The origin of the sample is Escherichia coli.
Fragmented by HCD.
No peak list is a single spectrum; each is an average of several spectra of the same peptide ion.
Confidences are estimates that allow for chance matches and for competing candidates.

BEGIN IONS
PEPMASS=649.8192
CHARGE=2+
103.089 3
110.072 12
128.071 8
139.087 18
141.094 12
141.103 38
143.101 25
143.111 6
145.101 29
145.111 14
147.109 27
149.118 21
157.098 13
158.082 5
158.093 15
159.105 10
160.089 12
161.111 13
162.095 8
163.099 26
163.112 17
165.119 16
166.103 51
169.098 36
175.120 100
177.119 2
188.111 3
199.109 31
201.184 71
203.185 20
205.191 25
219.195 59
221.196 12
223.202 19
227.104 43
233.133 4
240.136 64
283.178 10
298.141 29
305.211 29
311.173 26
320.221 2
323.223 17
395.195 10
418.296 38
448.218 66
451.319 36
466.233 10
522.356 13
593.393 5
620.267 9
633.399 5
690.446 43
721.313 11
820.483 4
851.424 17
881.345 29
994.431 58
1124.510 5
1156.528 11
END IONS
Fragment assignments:
mz,ion
175.120,y1
448.218,y4
620.267,y6
721.313,y7
881.345,y8
418.296,b1
851.424,b5
1124.510,b8
158.093,y1-17
305.211,intact tag
Best hit: (itraq8)-LC(cam)TGDASDR [secure]
Mods: an iTRAQ 8-plex tag on the N-terminus and carbamidomethylation on C2
Formula: C44[13C]7H87N16[15N]O20S
Calculated mass: 1297.6239 Da
Cleavages seen: 5 of 8
Taxon: Escherichia coli
Order taken from the database: G4-D5, A6-D8